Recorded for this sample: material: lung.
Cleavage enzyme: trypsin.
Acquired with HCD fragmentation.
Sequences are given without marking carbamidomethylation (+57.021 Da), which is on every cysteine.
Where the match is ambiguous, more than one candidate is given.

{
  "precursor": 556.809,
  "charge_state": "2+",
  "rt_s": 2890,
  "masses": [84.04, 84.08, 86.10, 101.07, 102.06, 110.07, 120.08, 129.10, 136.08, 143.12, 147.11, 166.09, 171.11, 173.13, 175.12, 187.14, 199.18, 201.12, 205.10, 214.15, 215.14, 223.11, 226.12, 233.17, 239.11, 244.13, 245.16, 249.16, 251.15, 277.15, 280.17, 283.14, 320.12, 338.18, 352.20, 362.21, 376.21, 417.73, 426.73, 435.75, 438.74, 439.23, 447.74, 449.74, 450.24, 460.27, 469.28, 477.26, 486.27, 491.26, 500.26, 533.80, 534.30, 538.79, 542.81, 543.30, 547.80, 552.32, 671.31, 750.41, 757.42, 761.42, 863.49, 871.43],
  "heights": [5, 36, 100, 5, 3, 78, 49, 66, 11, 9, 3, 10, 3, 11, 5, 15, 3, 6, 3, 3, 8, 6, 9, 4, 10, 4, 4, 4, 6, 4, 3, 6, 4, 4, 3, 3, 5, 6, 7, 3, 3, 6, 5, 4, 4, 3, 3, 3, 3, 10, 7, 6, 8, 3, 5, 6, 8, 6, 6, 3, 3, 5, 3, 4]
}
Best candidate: TIHSLIPM(+15.99)GK - 70%; or TLHLVTWDK - 20%
The fragments do not clearly separate these candidates.
Observed mass: 1111.603 Da
Peak assignments for the leading candidate: y1 at 147.11 | y7 at 761.42 | y8 2+ at 449.74 | b2 at 215.14 | b3 at 352.20 | b4 at 439.23 | b5 at 552.32 | y1-H2O at 129.10 | b5-H2O at 534.30 | a2 at 187.14 | prec-H2O 2+ at 547.80 | int IHS at 338.18 | imm K-NH3 at 84.08 | imm L/I at 86.10 | imm H at 110.07 | y8 2+ M+1 at 450.24